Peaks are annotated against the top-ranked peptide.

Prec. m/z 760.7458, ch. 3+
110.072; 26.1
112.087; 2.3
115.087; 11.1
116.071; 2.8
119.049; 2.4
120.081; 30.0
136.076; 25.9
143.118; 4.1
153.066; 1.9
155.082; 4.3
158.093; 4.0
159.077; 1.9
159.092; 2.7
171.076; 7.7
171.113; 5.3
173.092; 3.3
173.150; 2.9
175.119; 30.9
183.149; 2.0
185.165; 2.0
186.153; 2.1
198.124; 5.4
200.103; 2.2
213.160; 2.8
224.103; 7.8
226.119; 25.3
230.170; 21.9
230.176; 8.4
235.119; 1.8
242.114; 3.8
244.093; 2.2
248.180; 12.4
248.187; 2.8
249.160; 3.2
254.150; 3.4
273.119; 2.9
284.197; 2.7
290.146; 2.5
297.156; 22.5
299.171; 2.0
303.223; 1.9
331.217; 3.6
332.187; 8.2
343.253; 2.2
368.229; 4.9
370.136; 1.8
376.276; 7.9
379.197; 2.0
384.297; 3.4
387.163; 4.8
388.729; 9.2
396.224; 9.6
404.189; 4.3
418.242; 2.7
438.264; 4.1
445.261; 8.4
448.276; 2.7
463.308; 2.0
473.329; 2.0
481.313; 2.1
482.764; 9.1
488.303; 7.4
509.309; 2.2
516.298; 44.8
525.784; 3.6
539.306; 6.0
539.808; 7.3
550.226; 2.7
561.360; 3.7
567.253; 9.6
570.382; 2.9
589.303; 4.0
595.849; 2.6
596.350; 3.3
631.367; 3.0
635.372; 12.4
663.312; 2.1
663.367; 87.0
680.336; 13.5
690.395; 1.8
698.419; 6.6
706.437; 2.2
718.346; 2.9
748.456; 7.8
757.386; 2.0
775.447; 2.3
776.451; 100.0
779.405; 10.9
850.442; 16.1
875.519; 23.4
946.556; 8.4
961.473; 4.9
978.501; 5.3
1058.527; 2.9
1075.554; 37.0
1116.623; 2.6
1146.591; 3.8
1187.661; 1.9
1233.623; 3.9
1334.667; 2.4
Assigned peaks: Imm-R-NH3 at 112.087, Imm-F at 120.081, Imm-Y at 136.076, int. VA-CO at 143.118, int. AT-H2O at 155.082, y1-NH3 at 158.093, int. SA at 159.077, int. VA at 171.113, int. AT at 173.092, y1 at 175.119, int. LV-CO at 185.165, int. PQ-CO at 198.124, int. QA at 200.103, int. LV at 213.160, int. PQ at 226.119, whole tag at 230.170, y2-NH3 at 273.119, int. LVA at 284.197, y2 at 290.146, int. APQ at 297.156, int. QAV at 299.171, a1 at 303.223, b1 at 331.217, y3-NH3 at 387.163, int. PQAV at 396.224, y3 at 404.189, b2 at 445.261, a3 at 488.303, int. PQAVL at 509.309, b3 at 516.298, y4-NH3 at 550.226, y4 at 567.253, a4 at 635.372, y5-NH3 at 663.312, b4 at 663.367, y5 at 680.336, a5 at 748.456, b5 at 776.451, y6 at 779.405, y7 at 850.442, b6 at 875.519, b7 at 946.556, y8-NH3 at 961.473, y8 at 978.501, y9-NH3 at 1058.527, y9 at 1075.554, b9-H2O at 1116.623, y10 at 1146.591, b10-H2O at 1187.661, y11 at 1233.623, y12 at 1334.667
Best hit: (+229.16)-TNAFLVATSAPQAVLYNDR, probability 0.99
Modified residues: a TMT 6/10/11-plex tag on the N-terminus
Formula: C99[13C]4H163N26[15N]O31
Monoisotopic mass: 2279.2113 Da
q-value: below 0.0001
Protein: cGMP-inhibited 3',5'-cyclic phosphodiesterase 3A (PDE3A, Q14432)
Protein positions: 844-862
Precursor neutral mass: 2279.216 Da
Stretches of unproven order: none

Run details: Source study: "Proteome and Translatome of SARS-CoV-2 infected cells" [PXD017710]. Organism: Homo sapiens. Experimental condition: run type: fraction series; material: cells; fraction: 6. enzyme=trypsin. Instrument used: Q Exactive HF. Fragmentation used: HCD.